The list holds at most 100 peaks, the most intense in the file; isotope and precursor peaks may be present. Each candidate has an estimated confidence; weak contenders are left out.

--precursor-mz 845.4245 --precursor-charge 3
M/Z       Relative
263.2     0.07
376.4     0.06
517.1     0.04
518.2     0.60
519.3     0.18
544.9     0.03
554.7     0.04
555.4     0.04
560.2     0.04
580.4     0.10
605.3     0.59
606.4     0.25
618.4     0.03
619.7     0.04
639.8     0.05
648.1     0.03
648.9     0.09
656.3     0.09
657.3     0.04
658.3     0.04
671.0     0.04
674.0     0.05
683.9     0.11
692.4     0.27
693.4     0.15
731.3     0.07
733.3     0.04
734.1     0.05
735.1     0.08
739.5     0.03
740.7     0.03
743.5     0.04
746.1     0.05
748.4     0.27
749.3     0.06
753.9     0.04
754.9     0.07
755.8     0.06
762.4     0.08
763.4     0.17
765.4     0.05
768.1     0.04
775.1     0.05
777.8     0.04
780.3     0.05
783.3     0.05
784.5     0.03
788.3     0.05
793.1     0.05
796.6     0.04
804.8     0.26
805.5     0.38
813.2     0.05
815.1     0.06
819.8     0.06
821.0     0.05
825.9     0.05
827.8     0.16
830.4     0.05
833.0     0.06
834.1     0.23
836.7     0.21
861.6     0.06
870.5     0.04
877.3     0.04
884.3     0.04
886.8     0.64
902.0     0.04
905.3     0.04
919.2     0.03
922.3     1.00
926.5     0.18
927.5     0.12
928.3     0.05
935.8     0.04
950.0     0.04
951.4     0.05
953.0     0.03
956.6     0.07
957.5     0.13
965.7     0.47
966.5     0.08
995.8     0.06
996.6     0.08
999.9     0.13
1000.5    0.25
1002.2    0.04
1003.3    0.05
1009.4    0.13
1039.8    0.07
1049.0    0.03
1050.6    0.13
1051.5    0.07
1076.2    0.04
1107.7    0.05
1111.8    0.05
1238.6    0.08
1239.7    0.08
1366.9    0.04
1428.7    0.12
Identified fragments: 518.2 [y4], 605.3 [y5], 692.4 [y6], 763.4 [y7], 926.5 [y8], 1050.6 [b8], 1238.6 [b10], 683.9 [b12^2+], 748.4 [b13^2+], 804.8 [b14^2+], 886.8 [b15^2+], 922.3 [b16^2+], 965.7 [b17^2+], 999.9 [b18-H2O^2+], 519.3 [y4 13C], 606.4 [y5 13C], 693.4 [y6 13C], 927.5 [y8 13C], 1051.5 [b8 13C]
Assignment: (tmt)-TGQGSQYVGMGAELYASSPVFR (prob. 0.99)
Chemical formula: C109[13C]4H173N28[15N]O35S
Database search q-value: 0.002
From protein: Narbonolide/10-deoxymethynolide synthase PikA1 (PAPYR_8948, A0ABQ8U9J5)
Protein's organism: Paratrimastix pyriformis
Neutral mass: 2533.252 Da
Specificity: one end was not made by the enzyme

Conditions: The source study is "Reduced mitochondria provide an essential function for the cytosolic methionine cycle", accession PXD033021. Taxonomy: Paratrimastix pyriformis. The sample: material: cells; tmt channels: differential centrifugation subcellular fractions (LOPIT). The enzyme used for digestion was trypsin. MS2 spectra: CID, acquired on Orbitrap Fusion. Fragments were measured at unit resolution, so match them within 0.5 m/z.